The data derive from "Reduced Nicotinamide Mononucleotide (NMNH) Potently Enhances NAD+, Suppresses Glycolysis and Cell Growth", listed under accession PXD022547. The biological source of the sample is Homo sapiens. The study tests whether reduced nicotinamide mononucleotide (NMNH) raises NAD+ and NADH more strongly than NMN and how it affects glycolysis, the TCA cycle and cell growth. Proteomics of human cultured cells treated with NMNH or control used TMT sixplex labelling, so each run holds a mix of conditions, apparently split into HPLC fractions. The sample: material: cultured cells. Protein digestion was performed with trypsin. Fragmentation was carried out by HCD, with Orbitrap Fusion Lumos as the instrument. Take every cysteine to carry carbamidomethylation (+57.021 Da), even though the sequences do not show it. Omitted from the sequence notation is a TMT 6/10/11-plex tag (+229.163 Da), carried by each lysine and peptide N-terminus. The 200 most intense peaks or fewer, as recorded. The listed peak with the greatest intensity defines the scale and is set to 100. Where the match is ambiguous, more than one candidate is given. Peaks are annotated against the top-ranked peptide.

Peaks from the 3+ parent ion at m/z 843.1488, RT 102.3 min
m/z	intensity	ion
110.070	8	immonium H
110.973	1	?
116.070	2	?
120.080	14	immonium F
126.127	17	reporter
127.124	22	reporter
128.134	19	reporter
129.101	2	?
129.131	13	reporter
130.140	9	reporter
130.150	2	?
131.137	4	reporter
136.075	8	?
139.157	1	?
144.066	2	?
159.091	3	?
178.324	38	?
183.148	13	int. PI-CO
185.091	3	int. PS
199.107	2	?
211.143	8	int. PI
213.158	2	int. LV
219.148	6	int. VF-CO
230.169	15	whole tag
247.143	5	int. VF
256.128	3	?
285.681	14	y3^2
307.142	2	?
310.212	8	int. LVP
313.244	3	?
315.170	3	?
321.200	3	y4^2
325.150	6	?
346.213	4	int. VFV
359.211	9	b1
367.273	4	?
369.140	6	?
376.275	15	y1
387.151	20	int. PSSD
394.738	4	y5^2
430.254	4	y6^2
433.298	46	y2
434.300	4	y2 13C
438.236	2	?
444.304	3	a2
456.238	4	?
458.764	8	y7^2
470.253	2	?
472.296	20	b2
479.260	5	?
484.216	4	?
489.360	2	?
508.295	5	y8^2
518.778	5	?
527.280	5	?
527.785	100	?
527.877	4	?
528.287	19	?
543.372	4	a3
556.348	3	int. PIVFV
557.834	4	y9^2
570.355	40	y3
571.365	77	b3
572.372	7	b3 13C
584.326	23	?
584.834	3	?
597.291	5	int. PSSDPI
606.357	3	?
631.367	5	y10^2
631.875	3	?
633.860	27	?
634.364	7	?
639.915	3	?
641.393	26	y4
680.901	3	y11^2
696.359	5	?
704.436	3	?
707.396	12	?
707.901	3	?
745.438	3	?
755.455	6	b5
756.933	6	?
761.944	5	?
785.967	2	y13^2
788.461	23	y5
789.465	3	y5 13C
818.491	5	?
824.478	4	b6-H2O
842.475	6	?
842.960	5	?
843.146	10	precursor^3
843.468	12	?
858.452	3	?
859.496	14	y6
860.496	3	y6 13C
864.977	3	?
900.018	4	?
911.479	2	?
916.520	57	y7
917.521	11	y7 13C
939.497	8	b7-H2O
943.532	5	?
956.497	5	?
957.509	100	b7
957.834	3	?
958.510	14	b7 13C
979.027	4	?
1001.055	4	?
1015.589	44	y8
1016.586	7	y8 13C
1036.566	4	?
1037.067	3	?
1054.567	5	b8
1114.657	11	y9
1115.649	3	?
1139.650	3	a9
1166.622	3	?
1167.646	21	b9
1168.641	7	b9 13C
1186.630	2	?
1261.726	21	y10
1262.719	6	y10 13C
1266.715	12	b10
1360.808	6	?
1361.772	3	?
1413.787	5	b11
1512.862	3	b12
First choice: ELVPSSDPIVFVVGAFAHGK (prob. 99%)
Cleavages seen: 17 of 19; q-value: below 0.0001; Species: Homo sapiens; Measured neutral mass: 2526.425 Da